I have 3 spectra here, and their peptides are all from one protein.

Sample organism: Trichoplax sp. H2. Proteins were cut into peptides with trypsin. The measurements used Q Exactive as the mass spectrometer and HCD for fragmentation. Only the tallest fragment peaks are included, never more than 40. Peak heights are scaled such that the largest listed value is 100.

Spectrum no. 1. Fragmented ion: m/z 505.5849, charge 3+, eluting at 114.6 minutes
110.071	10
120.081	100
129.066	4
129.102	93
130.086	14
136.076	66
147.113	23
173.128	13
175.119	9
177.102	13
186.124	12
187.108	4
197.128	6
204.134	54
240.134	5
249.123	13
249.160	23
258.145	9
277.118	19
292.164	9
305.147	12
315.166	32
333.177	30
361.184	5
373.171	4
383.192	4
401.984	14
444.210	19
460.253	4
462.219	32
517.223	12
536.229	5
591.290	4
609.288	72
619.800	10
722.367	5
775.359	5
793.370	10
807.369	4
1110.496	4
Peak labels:
y1+: 147.11
y2+: 204.13
y3+: 333.18
y4+: 462.22
y5+: 609.29
y5++: 305.15
y6+: 722.37
y10+: 1110.50
y11++: 619.80
b7+: 793.37
y1-H2O+: 129.10
y1-NH3+: 130.09
y2-H2O+: 186.12
y2-NH3+: 187.11
y3-H2O+: 315.17
y4-H2O+: 444.21
b7-H2O+: 775.36
a2+: 249.16
int. KE-H2O: 240.13
int. FE-CO: 249.12
int. KE: 258.15
int. FE: 277.12
int. YK: 292.16
int. KED: 373.17
immonium F: 120.08
immonium Y: 136.08
Peptide call: LYKEDGSLFEEGK (secure, 99%)

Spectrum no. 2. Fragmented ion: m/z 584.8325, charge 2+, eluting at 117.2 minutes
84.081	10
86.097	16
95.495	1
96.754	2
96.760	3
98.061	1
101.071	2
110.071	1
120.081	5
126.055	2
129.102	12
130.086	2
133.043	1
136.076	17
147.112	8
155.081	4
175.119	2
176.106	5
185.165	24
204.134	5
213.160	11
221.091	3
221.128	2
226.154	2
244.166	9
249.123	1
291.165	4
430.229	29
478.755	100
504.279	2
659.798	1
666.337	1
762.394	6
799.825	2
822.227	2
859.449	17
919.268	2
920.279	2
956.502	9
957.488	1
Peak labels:
y1+: 147.11
y2+: 204.13
y3+: 291.17
y8+: 762.39
y9+: 859.45
y9++: 430.23
y10+: 956.50
y10++: 478.76
b2+: 213.16
y1-H2O+: 129.10
y1-NH3+: 130.09
a2+: 185.17
int. PG: 155.08
immonium K-NH3: 84.08
immonium L/I: 86.10
Peptide call: VLPPGAETISGK (secure, 99%)

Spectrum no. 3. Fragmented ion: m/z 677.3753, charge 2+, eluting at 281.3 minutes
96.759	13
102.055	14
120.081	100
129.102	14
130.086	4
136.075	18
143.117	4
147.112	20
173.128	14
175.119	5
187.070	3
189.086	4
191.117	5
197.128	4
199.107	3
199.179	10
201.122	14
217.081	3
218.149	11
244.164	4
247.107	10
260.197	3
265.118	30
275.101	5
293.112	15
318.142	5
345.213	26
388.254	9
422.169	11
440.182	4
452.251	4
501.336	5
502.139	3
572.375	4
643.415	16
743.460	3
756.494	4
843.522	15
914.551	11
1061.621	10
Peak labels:
y1+: 147.11
y2+: 218.15
y4+: 388.25
y5+: 501.34
y6+: 572.38
y7+: 643.42
y8+: 756.49
y9+: 843.52
y10+: 914.55
y11+: 1061.62
b2+: 293.11
b3+: 440.18
y1-H2O+: 129.10
y1-NH3+: 130.09
y2-NH3+: 201.12
b2-H2O+: 275.10
b3-H2O+: 422.17
a1+: 102.06
a2+: 265.12
immonium F: 120.08
immonium Y: 136.08
Peptide call: EYFASLAALGIAK (secure, 99%)

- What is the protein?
  SnoaL-like domain-containing protein (TRIADDRAFT_63888, B3RW03, Trichoplax adhaerens).

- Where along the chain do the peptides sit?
  VLPPGAETISGK (37-48), EYFASLAALGIAK (53-65), LYKEDGSLFEEGK (88-100).

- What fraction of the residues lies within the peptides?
  38 of 125 residues, which is 30%.